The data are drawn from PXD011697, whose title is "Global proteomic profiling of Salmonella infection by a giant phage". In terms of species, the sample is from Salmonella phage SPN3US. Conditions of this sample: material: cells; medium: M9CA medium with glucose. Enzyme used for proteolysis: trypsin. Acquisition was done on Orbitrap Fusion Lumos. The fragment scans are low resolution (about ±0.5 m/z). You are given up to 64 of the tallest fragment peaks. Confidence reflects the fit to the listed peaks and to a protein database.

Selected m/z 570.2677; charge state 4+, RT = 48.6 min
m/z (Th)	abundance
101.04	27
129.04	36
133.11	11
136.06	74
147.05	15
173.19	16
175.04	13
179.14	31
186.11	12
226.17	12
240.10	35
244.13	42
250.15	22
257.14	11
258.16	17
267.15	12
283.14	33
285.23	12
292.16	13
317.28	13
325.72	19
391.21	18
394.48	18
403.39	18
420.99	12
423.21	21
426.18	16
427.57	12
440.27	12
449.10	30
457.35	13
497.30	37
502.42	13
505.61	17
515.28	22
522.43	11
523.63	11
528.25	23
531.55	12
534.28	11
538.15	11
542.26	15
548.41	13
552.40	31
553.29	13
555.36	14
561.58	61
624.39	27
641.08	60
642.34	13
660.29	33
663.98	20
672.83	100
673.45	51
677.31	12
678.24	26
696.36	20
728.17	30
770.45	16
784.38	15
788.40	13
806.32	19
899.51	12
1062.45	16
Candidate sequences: {"EKGEAYQQPGQYEEIHM[Oxidation]PK": "secure, 99%"}
Precursor mass error: +2.0 ppm
Explained intensity: 44%
Bond coverage: 13 of 18
Observed mass: 2277.042 Da
Peaks accounted for: y1 = 147.05 | y2 = 244.13 | y3 = 391.21 | y4 = 528.25 | y6 = 770.45 | y7 = 899.51 | y8 = 1062.45 | y10^2+ = 624.39 | y11^2+ = 672.83 | y11^3+ = 449.10 | b2 = 258.16 | b5 = 515.28 | b6 = 678.24 | b7 = 806.32 | y1-18 = 129.04 | y2-18 = 226.17 | b2-18 = 240.10 | b4-18 = 426.18 | b5-18 = 497.30 | b6-18 = 660.29 | b7-18 = 788.40 | imm. Y = 136.06